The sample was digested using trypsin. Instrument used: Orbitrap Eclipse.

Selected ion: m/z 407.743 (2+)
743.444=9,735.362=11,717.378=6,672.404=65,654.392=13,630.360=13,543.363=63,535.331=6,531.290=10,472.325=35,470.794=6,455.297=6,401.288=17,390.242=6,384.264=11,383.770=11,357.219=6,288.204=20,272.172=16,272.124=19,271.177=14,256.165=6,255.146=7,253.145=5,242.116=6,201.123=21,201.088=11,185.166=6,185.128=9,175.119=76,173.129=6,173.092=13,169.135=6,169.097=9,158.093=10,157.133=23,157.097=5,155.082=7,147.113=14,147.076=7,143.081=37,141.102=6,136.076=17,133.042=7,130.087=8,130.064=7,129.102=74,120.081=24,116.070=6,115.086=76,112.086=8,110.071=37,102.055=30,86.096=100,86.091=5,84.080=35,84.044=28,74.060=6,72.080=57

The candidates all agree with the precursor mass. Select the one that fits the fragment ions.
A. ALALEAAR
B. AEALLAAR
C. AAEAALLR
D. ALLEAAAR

Answer: C

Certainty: confident, 99%
Ion assignments: imm(L/I) (86.096); y1 (175.119); a2 (115.086); y6 (672.404); y5 (543.363); b2 (143.081); y4 (472.325); imm(E) (102.055); imm(E-H2O) (84.044); internal-AL-CO (157.133); y2 (288.204); b3 (272.124); y3 (401.288); y2-NH3 (271.177); internal-AE-CO (173.092); y6-H2O (654.392); y3-NH3 (384.264); internal-AE (201.088); y1-NH3 (158.093); internal-AL (185.128); y7 (743.444); imm(R-NH3) (112.086); internal-AAL (256.165); y4-NH3 (455.297)